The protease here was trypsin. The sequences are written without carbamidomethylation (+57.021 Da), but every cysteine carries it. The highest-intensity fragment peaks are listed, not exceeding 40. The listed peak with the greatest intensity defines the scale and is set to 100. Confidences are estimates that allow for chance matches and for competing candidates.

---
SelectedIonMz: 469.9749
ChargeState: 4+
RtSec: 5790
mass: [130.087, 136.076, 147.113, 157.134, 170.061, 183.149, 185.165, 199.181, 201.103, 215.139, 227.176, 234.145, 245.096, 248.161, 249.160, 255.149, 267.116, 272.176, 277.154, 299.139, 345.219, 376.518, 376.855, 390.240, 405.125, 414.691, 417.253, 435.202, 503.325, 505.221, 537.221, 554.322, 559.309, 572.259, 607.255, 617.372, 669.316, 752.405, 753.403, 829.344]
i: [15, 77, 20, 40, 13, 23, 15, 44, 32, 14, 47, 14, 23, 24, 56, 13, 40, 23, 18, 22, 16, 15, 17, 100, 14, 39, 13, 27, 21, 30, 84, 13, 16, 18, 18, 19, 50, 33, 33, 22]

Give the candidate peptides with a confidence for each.
ILYIVSDPM(+15.99)CPHCQK [99%]

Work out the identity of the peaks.
y1-NH3 130.087
Imm-Y 136.076
y1 147.113
a2 199.181
b2 227.176
internal PM(+15.99) 245.096
internal LY-CO 249.160
internal LY 277.154
b3 390.240
internal PM(+15.99)C 405.125
y3 435.202
b4 503.325
y8-CH4SO++ 505.221
y8++ 537.221
y4 572.259
y5 669.316
y6 829.344

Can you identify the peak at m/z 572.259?
The ion observed at m/z 572.259 is y4. It represents the last 4 residues (HCQK), charge 1+.